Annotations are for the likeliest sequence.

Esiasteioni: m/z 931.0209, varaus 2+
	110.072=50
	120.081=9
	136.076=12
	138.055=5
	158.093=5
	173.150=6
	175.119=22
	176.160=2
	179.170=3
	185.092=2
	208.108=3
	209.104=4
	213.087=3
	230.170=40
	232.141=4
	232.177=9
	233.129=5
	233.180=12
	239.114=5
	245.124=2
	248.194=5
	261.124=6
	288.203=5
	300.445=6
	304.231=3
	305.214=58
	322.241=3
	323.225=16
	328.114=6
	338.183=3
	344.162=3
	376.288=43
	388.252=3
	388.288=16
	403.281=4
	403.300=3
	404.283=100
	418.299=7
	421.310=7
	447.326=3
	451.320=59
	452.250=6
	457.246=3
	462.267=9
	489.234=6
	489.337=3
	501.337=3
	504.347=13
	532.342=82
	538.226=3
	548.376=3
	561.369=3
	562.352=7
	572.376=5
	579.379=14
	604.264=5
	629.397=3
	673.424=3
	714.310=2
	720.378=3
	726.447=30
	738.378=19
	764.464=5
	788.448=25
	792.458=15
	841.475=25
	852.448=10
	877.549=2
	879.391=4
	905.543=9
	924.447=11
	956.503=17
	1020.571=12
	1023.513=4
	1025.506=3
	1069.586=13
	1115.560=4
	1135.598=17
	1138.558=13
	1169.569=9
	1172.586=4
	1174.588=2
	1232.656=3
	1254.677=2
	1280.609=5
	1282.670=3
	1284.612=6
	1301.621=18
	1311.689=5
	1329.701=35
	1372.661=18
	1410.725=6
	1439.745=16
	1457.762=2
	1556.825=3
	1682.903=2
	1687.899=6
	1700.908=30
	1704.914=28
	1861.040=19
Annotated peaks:
  451.32 y1 +K(tmtpro)
  579.38 y2 +Q
  726.45 y3 +F
  841.48 y4 +D
  956.50 y5 +D
  1069.59 y6 +L
  1232.66 y7 +Y
  1329.70 y8 +P
  1457.76 y9 +Q
  404.28 b1 +(tmtpro)-V
  532.34 b2 +Q
  629.40 b3 +P
  792.46 b4 +Y
  905.54 b5 +L
  1020.57 b6 +D
  1135.60 b7 +D
  1282.67 b8 +F
  1410.73 b9 +Q
  561.37 y2-H2O
  562.35 y2-NH3
  1311.69 y8-H2O
  1439.75 y9-H2O
  720.38 y9-H2O++
  376.29 a1
  504.35 a2
  764.46 a4
  877.55 a5
  1254.68 a8
  1861.04 parent
  233.13 internal-PY-CO
  261.12 internal-PY
  489.23 internal-PYLD
  604.26 internal-PYLDD
  120.08 imm F
  136.08 imm Y
  305.21 intact tag
Interpretation: (tmtpro)-VQPYLDDFQK(tmtpro) [almost certain]
Formula: C74[13C]14H135N15[15N]4O24 | Calculated monoisotopic mass: 1860.0278 Da | Share of listed intensity explained: 56% | Backbone bonds with an ion: 9 of 9 | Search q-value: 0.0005 | Organism: Homo sapiens | Observed mass: 1860.027 Da | Residues the ladder does not order: none

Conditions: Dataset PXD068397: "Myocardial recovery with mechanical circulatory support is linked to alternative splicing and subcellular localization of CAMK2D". Species: Homo sapiens. Enzyme: trypsin. The experiment used Q Exactive HF-X as its mass spectrometer. The peak lists were processed by MaxQuant, which moves fragments of known charge to their 1+ m/z.